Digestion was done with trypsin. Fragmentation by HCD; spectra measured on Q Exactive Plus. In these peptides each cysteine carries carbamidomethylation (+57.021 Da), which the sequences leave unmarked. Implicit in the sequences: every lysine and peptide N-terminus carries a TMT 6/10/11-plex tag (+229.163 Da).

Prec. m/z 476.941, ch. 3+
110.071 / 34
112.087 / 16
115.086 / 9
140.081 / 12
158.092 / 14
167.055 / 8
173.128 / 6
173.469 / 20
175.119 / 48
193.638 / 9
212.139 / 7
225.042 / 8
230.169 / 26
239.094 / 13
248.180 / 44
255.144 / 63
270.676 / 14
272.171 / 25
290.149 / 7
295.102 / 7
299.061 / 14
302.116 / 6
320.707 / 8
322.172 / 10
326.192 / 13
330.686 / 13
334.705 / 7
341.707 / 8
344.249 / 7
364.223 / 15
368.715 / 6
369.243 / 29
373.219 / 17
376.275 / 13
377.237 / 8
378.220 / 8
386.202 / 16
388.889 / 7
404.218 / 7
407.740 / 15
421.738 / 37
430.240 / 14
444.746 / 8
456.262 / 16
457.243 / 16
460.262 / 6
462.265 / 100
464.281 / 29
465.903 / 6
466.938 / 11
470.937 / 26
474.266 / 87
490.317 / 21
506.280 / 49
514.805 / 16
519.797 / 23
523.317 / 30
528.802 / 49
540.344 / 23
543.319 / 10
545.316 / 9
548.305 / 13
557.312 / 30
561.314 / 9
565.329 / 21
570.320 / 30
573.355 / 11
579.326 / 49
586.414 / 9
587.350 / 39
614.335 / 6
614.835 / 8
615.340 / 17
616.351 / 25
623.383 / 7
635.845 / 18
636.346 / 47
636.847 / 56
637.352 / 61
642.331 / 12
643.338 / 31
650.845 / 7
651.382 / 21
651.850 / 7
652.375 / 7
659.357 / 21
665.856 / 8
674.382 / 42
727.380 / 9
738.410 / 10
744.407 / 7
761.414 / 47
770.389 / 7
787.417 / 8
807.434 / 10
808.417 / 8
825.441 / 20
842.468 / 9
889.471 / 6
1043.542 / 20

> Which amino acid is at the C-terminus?
Arginine [R].

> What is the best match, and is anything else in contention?
RPGQSSITTPR (prob. 99%)

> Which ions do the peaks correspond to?
y1 175.119 | y2 272.171 | y3 373.219 | y4 474.266 | y5 587.350 | y6 674.382 | y7 761.414 | y8 889.471 | y10 1043.542 | b1²⁺ 193.638 | b3 540.344 | b3²⁺ 270.676 | b4²⁺ 334.705 | b5²⁺ 378.220 | b6 842.468 | b6²⁺ 421.738 | b8²⁺ 528.802 | b9²⁺ 579.326 | y1-NH3 158.092 | y2-NH3 255.144 | y4-NH3 457.243 | y5-NH3 570.320 | b3-NH3 523.317 | b4-NH3 651.382 | b4-NH3²⁺ 326.192 | b5-NH3 738.410 | b6-NH3 825.441 | b8-H2O²⁺ 519.797 | precursor-H2O³⁺ 470.937 | imm. R-NH3 112.087 | intact tag 230.169

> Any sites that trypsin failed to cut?
No missed cleavages.

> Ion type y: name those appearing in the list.
y1, y2, y3, y4, y5, y6, y7, y8 and y10.

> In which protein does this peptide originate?
Chorismate synthase (CTHT_0015480, G0S202, Chaetomium thermophilum), residues 47 to 57.